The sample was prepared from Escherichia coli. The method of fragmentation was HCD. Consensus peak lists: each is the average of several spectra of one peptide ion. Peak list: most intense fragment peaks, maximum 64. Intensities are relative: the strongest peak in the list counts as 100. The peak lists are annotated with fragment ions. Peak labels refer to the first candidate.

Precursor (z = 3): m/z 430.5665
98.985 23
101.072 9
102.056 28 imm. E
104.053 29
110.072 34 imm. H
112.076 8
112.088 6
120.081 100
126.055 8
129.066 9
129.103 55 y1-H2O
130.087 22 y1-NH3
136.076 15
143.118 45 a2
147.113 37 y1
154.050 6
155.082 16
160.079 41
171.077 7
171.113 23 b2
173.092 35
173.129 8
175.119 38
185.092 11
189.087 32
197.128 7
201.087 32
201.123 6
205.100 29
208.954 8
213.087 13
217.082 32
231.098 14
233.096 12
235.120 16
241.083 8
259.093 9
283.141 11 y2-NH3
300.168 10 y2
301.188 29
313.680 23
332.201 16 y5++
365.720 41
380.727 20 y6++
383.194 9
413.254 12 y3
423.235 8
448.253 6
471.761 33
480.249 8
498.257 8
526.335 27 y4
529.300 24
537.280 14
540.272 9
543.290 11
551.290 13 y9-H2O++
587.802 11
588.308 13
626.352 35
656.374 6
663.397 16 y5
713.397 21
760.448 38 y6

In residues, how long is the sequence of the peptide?
The peptide is 11 residues long.

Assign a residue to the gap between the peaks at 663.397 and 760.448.
The spacing comes out at 97.051. That corresponds to proline (P), residue mass 97.053.

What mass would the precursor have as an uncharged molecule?
1288.678 Da, obtained as 3 × (m/z − 1.00728).

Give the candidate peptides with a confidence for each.
VAEETPHLIH[Oxidation]K (high)